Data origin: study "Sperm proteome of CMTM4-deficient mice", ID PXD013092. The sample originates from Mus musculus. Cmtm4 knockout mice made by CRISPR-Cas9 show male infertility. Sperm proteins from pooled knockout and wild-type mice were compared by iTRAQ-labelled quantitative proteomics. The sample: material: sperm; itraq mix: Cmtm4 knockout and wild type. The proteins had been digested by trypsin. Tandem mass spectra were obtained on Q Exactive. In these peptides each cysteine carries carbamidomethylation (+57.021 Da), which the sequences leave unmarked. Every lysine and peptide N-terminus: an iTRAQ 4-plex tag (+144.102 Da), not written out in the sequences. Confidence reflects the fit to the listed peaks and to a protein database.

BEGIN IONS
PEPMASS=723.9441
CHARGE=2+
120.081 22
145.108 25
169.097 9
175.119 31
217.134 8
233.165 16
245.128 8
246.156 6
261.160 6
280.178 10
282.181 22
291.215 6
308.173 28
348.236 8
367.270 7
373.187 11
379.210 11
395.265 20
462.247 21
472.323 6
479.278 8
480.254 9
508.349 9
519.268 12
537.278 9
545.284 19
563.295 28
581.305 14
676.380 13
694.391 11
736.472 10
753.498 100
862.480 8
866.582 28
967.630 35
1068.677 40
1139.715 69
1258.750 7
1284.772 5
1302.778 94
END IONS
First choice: YATTLPALLLAR - very high, 99%
Modifications: only the fixed ones
Chemical formula: C65[13C]3H115N16[15N]O17
Theoretical neutral mass: 1445.8728 Da
Intensity explained: 70%
Source protein: Thioredoxin domain-containing protein 16 (Txndc16, Q7TN22)
Protein positions: 573-584
Stretches of unproven order: P6-A7
Ion assignments: 175.12 [y1]; 246.16 [y2]; 472.32 [y4]; 753.50 [y7]; 866.58 [y8]; 967.63 [y9]; 1068.68 [y10]; 1139.72 [y11]; 308.17 [b1]; 379.21 [b2]; 480.25 [b3]; 581.31 [b4]; 694.39 [b5]; 862.48 [b7]; 736.47 [y7-17]; 462.25 [b3-18]; 563.30 [b4-18]; 676.38 [b5-18]; 280.18 [a1]; 169.10 [internal PA]; 282.18 [internal LPA]; 395.27 [internal LPAL]; 508.35 [internal PALLL]; 145.11 [cleaved tag]